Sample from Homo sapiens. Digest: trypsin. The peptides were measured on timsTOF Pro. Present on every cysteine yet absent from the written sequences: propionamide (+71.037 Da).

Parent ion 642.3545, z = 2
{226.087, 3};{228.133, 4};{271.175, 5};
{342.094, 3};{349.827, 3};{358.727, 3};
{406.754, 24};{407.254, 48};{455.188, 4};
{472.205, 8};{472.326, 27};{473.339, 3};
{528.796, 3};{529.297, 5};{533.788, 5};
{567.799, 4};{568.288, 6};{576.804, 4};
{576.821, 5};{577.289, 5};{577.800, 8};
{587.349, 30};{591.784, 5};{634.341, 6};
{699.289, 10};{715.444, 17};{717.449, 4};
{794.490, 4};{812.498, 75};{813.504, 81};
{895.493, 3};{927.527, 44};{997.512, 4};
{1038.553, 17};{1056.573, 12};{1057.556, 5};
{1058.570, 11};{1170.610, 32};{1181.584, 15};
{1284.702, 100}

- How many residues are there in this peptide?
  The peptide is 11 residues long.

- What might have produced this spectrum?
  INEDPKDALLR
Posterior probability: 99%
Close rivals: none in contention

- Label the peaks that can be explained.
  472.326,y4
587.349,y5
715.444,y6
812.498,y7
406.754,y7^2+
927.527,y8
1056.573,y9
528.796,y9^2+
1170.610,y10
228.133,b2
472.205,b4
271.175,y2-NH3
794.490,y7-H2O
1038.553,y9-H2O
576.804,y10-H2O^2+
577.289,y10-NH3^2+